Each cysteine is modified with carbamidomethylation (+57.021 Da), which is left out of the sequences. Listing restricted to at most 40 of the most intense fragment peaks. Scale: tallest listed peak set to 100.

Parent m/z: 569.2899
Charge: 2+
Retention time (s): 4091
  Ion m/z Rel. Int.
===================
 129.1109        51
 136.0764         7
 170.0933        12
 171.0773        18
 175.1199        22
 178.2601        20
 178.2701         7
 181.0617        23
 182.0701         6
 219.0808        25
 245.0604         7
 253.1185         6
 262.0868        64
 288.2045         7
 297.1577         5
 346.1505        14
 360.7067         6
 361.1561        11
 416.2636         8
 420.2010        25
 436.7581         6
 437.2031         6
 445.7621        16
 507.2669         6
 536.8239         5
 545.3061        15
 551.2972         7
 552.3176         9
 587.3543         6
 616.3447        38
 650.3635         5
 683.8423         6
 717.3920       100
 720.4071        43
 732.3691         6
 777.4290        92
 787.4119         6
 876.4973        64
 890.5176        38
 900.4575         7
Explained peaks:
* 136.0764 = imm(Y)
* 175.1199 = y1+
* 245.0604 = b2-NH3+
* 262.0868 = b2+
* 288.2045 = y2+
* 297.1577 = b3-CH4SO+
* 360.7067 = y6++
* 361.1561 = b3+
* 552.3176 = y4+
* 720.4071 = y6+
* 777.4290 = y7+
* 876.4973 = y8+
Likeliest peptide: NM[Oxidation]VGPAYTLR
Posterior probability: 99%
Runners-up: none in contention
Formula: C49H80N14O15S
Monoisotopic mass: 1136.5648 Da
Error: +0.4 ppm
Backbone bonds with an ion: 6 of 9
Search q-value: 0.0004
Source protein: Hypothetical conserved protein (RHE_PC00045, Q2K191)
Residues: 46-55
Organism: Rhizobium etli
Order not fixed by the main ion series: N1-M2, P5-A6, Y7-T8

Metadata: Sample from Rhizobium etli CFN 42. Sample details: strain: CFN42; material: bacteroids from root nodules; setting: symbiosis with Phaseolus vulgaris; time: 18 days post-inoculation. Peptides were generated by digestion with trypsin. The instrument in this experiment was LTQ; ions were fragmented by HCD.